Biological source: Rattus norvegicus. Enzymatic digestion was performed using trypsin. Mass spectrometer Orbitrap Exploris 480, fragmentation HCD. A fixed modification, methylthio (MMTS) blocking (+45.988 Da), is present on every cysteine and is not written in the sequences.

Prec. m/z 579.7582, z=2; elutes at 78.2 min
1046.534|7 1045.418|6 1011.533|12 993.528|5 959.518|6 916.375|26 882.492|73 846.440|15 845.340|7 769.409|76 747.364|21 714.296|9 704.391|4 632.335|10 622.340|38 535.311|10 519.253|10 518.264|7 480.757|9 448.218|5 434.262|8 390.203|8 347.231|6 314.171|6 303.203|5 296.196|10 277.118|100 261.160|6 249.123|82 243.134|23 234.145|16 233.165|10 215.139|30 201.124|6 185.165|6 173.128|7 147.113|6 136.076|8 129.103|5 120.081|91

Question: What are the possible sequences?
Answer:
- LEAMCFDGVK | near certain

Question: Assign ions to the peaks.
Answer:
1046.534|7 [?] 1045.418|6 [y9] 1011.533|12 [?] 993.528|5 [?] 959.518|6 [?] 916.375|26 [y8] 882.492|73 [?] 846.440|15 [?] 845.340|7 [y7] 769.409|76 [?] 747.364|21 [?] 714.296|9 [y6] 704.391|4 [?] 632.335|10 [?] 622.340|38 [?] 535.311|10 [?] 519.253|10 [?] 518.264|7 [?] 480.757|9 [?] 448.218|5 [?] 434.262|8 [?] 390.203|8 [?] 347.231|6 [?] 314.171|6 [b3] 303.203|5 [y3] 296.196|10 [?] 277.118|100 [?] 261.160|6 [?] 249.123|82 [?] 243.134|23 [b2] 234.145|16 [?] 233.165|10 [?] 215.139|30 [a2] 201.124|6 [?] 185.165|6 [?] 173.128|7 [?] 147.113|6 [y1] 136.076|8 [?] 129.103|5 [y1-H2O] 120.081|91 [immonium F]

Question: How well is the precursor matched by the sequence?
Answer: The theoretical m/z is 579.7532, which gives an error of +8.6 ppm.

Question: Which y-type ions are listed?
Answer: y1, y3, y6, y7, y8 and y9.

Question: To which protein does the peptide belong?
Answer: Eukaryotic translation initiation factor 4C (Eif1ax, A0A8I6GJ49), residues 47 to 56.